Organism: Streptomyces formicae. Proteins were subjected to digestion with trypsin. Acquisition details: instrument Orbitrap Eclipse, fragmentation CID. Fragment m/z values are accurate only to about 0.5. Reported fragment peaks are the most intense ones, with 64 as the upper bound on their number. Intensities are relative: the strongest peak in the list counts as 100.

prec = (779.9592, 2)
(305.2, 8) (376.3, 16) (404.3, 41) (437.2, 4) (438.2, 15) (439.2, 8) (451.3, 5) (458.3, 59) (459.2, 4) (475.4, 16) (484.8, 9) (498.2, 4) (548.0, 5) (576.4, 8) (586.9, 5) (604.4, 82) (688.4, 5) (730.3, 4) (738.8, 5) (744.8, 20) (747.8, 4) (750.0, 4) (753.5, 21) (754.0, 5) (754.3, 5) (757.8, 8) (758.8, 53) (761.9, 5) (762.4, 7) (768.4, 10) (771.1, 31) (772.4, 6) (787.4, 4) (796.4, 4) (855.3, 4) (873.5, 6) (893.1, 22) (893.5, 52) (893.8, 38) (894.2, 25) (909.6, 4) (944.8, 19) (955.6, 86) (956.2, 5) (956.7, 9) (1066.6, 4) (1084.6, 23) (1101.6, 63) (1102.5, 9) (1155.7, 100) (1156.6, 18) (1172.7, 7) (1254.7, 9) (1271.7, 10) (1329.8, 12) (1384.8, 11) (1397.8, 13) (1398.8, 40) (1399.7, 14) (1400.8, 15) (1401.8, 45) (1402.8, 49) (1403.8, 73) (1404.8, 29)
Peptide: (tmtpro)-VAEPATIDAVLR [99%]
PTMs: a TMTpro tag on the N-terminus; Molecular formula: C63[13C]7H120N16[15N]2O21; Theoretical neutral mass: 1557.9051 Da; Precursor mass error: -0.8 ppm; Backbone bonds with an ion: 9 of 11; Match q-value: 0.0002; Residues the ladder does not order: P4-A5, I7-D8
Labelled peaks: 376.3 = a(1); 404.3 = b(1); 458.3 = y(4); 459.2 = y(4) isotope; 475.4 = b(2); 576.4 = a(3); 604.4 = b(3); 771.1 = prec-H2O++; 772.4 = b(5); 787.4 = y(7); 873.5 = b(6); 955.6 = y(9); 1066.6 = y(10)-H2O; 1084.6 = y(10); 1101.6 = b(8); 1102.5 = b(8) isotope; 1155.7 = y(11); 1156.6 = y(11) isotope; 1172.7 = b(9); 1271.7 = b(10); 1384.8 = b(11)